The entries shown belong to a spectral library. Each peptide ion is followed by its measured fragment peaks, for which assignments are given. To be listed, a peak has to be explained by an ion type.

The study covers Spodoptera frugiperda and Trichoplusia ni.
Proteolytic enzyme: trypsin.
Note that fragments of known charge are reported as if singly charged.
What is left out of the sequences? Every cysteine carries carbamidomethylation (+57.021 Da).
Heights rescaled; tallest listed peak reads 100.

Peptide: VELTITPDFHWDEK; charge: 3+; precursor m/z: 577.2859
110.072	7	H immonium
120.081	4	F immonium
129.102	9	y1-H2O
130.086	5	y1-NH3
147.113	7	y1
171.113	3	internal-TP-CO
185.092	2	internal-PD-CO
187.144	43	internal-LT-CO
197.129	10	internal-LT-H2O
199.108	1	internal-TP
201.123	100	a2
213.087	5	internal-PD
215.139	36	internal-LT
225.123	3	internal-EL-H2O
229.118	48	b2
243.134	3	internal-EL
258.145	15	y2-H2O
276.156	13	y2
285.134	5	internal-FH
298.176	3	internal-TIT-H2O
316.186	6	internal-TIT
324.146	4	internal-HW
326.171	6	internal-ELT-H2O
342.202	2	b3
344.181	2	internal-ELT
360.155	2	internal-PDF
391.182	3	y3
400.162	2	internal-DFH
425.240	2	b4-H2O
429.271	2	internal-LTIT
439.172	3	internal-HWD
443.253	1	b4
471.213	2	internal-FHW
497.214	7	internal-PDFH
568.214	2	internal-HWDE
586.238	5	internal-DFHW
683.292	5	internal-PDFHW
696.308	1	y5-H2O
714.318	10	y5
798.320	11	internal-PDFHWD
843.375	1	y6-H2O
861.388	13	y6
976.415	8	y7
1055.455	4	y8-H2O
1073.469	44	y8
1174.516	17	y9
1287.599	2	y10
Match probability: 99%

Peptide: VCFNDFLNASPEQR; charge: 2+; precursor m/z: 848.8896
120.081	86	F immonium
133.043	13	C(cam) immonium
158.092	14	y1-NH3
175.119	52	y1
185.091	7	internal-SP
186.087	20	internal-NA
227.103	6	internal-PE
228.135	5	internal-LN
230.077	10	internal-ND
232.111	23	a2
234.123	17	internal-FN-CO
260.106	85	b2
262.119	10	internal-FN
280.111	28	internal-CF-CO
299.172	4	internal-LNA
303.177	57	y2
308.106	18	internal-CF
355.159	8	internal-PEQ
377.145	34	internal-FND
407.176	8	b3
422.150	13	internal-CFN
512.246	25	y4-NH3
529.273	83	y4
537.174	19	internal-CFND
599.278	5	y5-NH3
616.304	65	y5
669.331	8	y6-H2O
687.343	47	y6
784.363	15	y7-NH3
801.384	100	y7
897.438	5	y8-NH3
914.467	76	y8
1061.537	70	y9
1176.562	35	y10
1273.591	6	y11-NH3
1290.605	40	y11
1437.677	63	y12
Match probability: 99%

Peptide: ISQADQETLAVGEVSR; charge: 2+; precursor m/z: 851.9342
112.086	4	R-NH3 immonium
129.102	23	internal-VG-CO
157.097	4	internal-VG
158.092	6	y1-NH3
159.076	5	internal-AD-CO
172.107	7	internal-QA-CO
173.128	12	a2
175.119	43	y1
183.112	10	b2-H2O
187.071	6	internal-AD
197.128	4	internal-TL-H2O
198.088	7	internal-SQ-H2O
200.102	14	internal-QA
201.123	12	b2
215.138	4	internal-TL
216.097	38	internal-SQ
228.133	5	internal-AVG
240.097	4	internal-QE-H2O
244.093	9	internal-DQ
245.124	6	y2-NH3
258.108	8	internal-QE
262.150	21	y2
287.134	17	internal-SQA
311.171	28	b3-H2O
315.129	25	internal-QAD
329.181	12	b3
361.218	27	y3
373.134	4	internal-DQE
400.218	11	b4
402.162	14	internal-SQAD
490.263	8	y4
497.233	5	b5-H2O
515.244	7	b5
547.283	100	y5
646.350	56	y6
717.388	82	y7
830.472	49	y8
855.381	5	b8-H2O
931.519	93	y9
1042.554	8	y10-H2O
1060.562	72	y10
1171.594	29	y11-NH3
1188.619	59	y11
1285.626	9	y12-H2O
1303.647	70	y12
1356.661	8	y13-H2O
1374.682	69	y13
1484.728	17	y14-H2O
Match probability: 99%

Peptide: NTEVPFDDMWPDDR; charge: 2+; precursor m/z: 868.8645
120.081	32	F immonium
175.119	20	y1
188.103	13	a2
198.087	21	b2-H2O
199.072	14	b2-NH3
216.098	100	b2
290.146	38	y2
327.130	21	b3-H2O
344.197	9	internal-VPF
345.140	32	b3
360.156	5	internal-PFD
475.182	7	internal-PFDD
485.196	5	y4-NH3
502.222	16	y4
688.300	5	y5
792.300	3	internal-PFDDMW
819.344	13	y6
934.370	9	y7
1049.396	4	y8
1196.467	3	y9
1293.519	46	y10
1392.592	3	y11
Match probability: 99%